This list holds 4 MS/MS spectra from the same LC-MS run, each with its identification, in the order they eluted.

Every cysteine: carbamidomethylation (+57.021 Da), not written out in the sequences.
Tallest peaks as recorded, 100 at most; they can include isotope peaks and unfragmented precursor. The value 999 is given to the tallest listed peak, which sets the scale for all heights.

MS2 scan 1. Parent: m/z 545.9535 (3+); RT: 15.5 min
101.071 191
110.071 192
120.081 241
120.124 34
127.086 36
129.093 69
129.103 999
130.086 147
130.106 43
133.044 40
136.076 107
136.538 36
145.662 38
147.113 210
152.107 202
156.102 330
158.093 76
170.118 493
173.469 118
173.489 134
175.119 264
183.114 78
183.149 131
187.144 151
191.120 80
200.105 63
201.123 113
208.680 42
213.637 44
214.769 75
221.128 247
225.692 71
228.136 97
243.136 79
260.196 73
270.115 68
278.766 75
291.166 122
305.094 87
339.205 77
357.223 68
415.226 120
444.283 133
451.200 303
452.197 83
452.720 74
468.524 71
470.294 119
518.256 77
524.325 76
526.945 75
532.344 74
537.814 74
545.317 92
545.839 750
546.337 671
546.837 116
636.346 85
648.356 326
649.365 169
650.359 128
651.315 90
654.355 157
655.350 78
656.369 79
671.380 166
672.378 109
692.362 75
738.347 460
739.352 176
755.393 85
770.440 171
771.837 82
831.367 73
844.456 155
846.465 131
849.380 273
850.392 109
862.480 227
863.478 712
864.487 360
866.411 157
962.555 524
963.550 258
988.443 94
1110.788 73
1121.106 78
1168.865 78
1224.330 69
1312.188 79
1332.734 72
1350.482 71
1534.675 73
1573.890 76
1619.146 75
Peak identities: 147.113 y1, 291.166 y3, 451.200 y4, 651.315 y5, 738.347 y6, 866.411 y7, 470.294 b4, 671.380 b6, 770.440 b7, 129.103 y1-H2O, 130.086 y1-NH3, 849.380 y7-NH3, 339.205 b3-H2O, 654.355 b6-NH3, 305.094 internal CGS, 101.071 imm. Q, 133.044 imm. C(cam), 130.106 y1-H2O isotope, 672.378 b6 isotope, 739.352 y6 isotope
Possible sequences:
#1 KLDLSNVQSK(lac)CGSK 90%
Error: +5.4 ppm
Order taken from the database: K1-L4, S5-N6, G12-S13

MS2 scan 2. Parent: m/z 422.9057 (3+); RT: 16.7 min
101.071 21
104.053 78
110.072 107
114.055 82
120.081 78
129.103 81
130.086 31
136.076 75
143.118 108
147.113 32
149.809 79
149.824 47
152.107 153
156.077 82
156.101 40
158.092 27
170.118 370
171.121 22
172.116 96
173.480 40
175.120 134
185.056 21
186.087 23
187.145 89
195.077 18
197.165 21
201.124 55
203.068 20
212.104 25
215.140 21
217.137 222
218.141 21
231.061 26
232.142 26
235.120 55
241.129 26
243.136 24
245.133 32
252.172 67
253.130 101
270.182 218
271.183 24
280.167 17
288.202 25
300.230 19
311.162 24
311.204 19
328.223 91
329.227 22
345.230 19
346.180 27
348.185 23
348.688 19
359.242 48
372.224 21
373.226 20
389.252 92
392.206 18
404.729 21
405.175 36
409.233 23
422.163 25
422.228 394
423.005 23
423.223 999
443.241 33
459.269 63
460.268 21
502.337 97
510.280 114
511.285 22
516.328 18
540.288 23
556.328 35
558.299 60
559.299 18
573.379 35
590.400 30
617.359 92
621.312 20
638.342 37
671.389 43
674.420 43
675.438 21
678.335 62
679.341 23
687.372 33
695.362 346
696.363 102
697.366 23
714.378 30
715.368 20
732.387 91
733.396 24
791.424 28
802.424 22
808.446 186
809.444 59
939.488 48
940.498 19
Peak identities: 156.077 y1, 253.130 y2, 409.233 y3, 510.280 y4, 638.342 y5, 695.362 y6, 348.185 y6^2+, 808.446 y7, 404.729 y7^2+, 939.488 y8, 328.223 b2, 459.269 b3, 556.328 b9^2+, 235.120 y2-H2O, 392.206 y3-NH3, 621.312 y5-NH3, 311.162 y5-NH3^2+, 678.335 y6-NH3, 791.424 y7-NH3, 311.204 b2-NH3, 156.101 b2-NH3^2+, 300.230 a2, 443.241 internal GQTR, 101.071 imm. Q, 104.053 imm. M, 110.072 imm. H, 329.227 b2 isotope, 348.688 y6^2+ isotope, 460.268 b3 isotope, 511.285 y4 isotope, 679.341 y6-NH3 isotope, 696.363 y6 isotope, 697.366 y6 2nd isotope, 809.444 y7 isotope, 940.498 y8 isotope
Possible sequences:
#1 LK(hib)MLGQTRPH 90%
Error: +3.0 ppm
Order taken from the database: L1-K2

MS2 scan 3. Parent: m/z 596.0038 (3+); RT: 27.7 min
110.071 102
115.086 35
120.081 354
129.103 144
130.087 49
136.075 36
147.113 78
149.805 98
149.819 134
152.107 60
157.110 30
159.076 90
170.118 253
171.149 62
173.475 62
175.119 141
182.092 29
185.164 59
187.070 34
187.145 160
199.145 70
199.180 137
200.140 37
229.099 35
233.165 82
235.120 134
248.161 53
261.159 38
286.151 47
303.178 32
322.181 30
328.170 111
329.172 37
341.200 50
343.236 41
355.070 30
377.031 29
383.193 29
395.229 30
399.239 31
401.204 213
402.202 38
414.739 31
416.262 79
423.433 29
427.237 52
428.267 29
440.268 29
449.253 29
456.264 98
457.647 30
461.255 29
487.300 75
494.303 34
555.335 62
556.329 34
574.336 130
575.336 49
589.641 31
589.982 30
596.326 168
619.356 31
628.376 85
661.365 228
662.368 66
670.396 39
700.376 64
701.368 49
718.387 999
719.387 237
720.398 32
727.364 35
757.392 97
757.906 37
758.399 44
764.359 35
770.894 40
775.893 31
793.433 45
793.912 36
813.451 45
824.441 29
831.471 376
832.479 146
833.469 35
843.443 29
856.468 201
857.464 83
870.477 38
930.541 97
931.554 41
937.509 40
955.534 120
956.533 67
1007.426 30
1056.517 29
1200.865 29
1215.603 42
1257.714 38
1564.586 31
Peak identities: 175.119 y1, 303.178 y2, 416.262 y3, 487.300 y4, 574.336 y5, 661.365 y6, 718.387 y7, 831.471 y8, 930.541 y9, 187.070 b2, 401.204 b3, 757.392 b6, 856.468 b7, 955.534 b8, 157.110 y1-H2O, 286.151 y2-NH3, 399.239 y3-NH3, 322.181 y6-H2O^2+, 700.376 y7-H2O, 383.193 b3-H2O, 159.076 a2, 171.149 internal VV-CO, 199.145 internal VV, 229.099 internal PM, 328.170 internal PMV, 343.236 internal K(hib)K, 427.237 internal PMVV, 456.264 internal KPMV, 329.172 internal PMV isotope, 575.336 y5 isotope, 662.368 y6 isotope, 719.387 y7 isotope, 758.399 b6 isotope, 832.479 y8 isotope, 857.464 b7 isotope, 956.533 b8 isotope
Possible sequences:
#1 DAK(hib)KPMVVLGSSALQR 90%
Error: +4.3 ppm
Order taken from the database: D1-A2, K4-M6

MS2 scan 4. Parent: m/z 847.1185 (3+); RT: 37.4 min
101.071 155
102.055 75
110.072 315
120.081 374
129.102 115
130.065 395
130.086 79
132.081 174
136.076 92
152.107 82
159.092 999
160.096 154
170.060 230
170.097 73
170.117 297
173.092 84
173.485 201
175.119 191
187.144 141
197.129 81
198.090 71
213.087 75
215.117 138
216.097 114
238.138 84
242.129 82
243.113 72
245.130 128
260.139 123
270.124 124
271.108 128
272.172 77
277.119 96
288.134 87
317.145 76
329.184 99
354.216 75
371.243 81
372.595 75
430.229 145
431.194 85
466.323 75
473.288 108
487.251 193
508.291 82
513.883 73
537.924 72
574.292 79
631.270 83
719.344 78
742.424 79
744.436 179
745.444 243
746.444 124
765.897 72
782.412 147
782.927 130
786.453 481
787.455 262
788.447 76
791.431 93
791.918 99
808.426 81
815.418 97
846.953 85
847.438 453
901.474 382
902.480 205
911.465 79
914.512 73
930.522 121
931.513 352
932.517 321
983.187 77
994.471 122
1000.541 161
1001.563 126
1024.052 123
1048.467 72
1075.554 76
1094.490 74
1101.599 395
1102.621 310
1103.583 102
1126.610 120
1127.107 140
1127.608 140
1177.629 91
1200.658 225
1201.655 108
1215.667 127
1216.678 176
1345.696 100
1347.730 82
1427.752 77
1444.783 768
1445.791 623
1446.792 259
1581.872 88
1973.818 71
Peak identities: 175.119 y1, 371.243 y3, 786.453 y6, 901.474 y7, 1000.541 y8, 1101.599 y9, 1200.658 y10, 1347.730 y11, 1444.783 y12, 1581.872 y13, 791.431 y13^2+, 1126.610 y19^2+, 288.134 b2, 354.216 y3-NH3, 1427.752 y12-NH3, 782.412 y13-H2O^2+, 782.927 y13-NH3^2+, 1024.052 y17-NH3^2+, 270.124 b2-H2O, 260.139 a2, 317.145 internal TSQ, 329.184 internal SQL, 430.229 internal TSQL, 101.071 imm. Q, 110.072 imm. H, 120.081 imm. F, 159.092 imm. W, 160.096 imm. W isotope, 787.455 y6 isotope, 902.480 y7 isotope, 1127.107 y19^2+ isotope, 1127.608 y19^2+ 2nd isotope, 1201.655 y10 isotope, 1445.791 y12 isotope, 1446.792 y12 2nd isotope
Possible sequences:
#1 WTTSQLLQHPFVTVDSNK(hib)PVR 90%
Error: +4.2 ppm
Order taken from the database: W1-T2, T3-Q8, S16-K18, P19-V20

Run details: Organism of origin: Mus musculus. The study examines how lactate accumulating during the ischemia stage of ischemic stroke affects brain injury through protein lysine lactylation. Label-free proteome and lactylproteome profiling compared mouse ischemic cortex from sham mice, mice after 6 h ischemia, and mice after 1.5 h ischemia plus 24 h reperfusion, with three replicates per group. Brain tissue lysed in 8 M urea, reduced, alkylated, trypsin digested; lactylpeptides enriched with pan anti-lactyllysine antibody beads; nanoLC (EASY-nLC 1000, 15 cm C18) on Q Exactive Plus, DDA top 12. Digestion protease: trypsin. MS instrument: Q Exactive Plus | fragmentation: HCD.